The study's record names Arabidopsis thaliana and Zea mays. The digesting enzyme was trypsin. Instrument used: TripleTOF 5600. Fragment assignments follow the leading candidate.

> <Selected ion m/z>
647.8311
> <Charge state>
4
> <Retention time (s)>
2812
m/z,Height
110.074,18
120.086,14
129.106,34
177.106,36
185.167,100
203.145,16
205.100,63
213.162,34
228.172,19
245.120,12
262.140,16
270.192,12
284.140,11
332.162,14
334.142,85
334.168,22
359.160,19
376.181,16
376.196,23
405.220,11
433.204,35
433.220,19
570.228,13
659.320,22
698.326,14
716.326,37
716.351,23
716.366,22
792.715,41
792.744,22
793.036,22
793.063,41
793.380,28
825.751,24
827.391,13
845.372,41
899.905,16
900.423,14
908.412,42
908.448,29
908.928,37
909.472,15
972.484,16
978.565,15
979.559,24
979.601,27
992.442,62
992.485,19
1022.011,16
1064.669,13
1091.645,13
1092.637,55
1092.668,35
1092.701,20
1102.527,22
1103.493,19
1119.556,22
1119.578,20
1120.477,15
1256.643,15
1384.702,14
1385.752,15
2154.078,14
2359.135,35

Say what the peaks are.
imm. H (110.074); a2 (185.167); GF internal (205.100); b2 (213.162); VK internal (228.172); y2-NH3 (245.120); y2 (262.140); PW internal (284.140); PFS internal (332.162); GFE internal (334.142); y3-NH3 (359.160); y3 (376.181); VGFE internal (433.204); y5 (659.320); y6-H2O (698.326); y6 (716.326); y20 3+ (792.715); y20 3+ 13C (793.036); y20 3+ 13C (793.063); y20 3+ 13C2 (793.380); y21 3+ (825.751); y7-H2O (827.391); y7 (845.372); y15-NH3 2+ (899.905); y15 2+ (908.412); y15 2+ 13C (908.928); y16 2+ (972.484); y8 (992.442); y17 2+ (1022.011); y9-H2O (1102.527); y9-NH3 (1103.493); y9 (1120.477); y18-H2O (2154.078); y20-NH3 (2359.135)

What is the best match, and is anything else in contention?
* IVGFEVKPFSINHQFEGPWNDK (prob. 99%)